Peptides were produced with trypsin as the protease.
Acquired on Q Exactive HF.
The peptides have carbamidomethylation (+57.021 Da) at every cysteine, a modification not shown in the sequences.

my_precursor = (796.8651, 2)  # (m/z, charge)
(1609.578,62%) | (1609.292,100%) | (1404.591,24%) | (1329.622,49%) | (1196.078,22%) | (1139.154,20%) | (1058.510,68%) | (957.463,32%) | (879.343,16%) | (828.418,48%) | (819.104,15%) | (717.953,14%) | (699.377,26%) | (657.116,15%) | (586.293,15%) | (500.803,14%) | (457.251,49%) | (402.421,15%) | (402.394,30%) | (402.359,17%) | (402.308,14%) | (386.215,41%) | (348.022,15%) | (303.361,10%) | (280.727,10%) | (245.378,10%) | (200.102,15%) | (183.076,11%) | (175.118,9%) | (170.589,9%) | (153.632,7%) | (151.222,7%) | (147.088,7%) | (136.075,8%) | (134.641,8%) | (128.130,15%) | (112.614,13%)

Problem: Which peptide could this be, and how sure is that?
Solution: AQSTM[Oxidation]TEEIEAPNR
Posterior probability: 99%

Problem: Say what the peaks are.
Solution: 175.118 = y_1+, 183.076 = b_2-NH3+, 200.102 = b_2+, 386.215 = y_3+, 457.251 = y_4+, 586.293 = y_5+, 699.377 = y_6+, 828.418 = y_7+, 957.463 = y_8+, 1058.510 = y_9+, 1329.622 = y_12-CH4SO+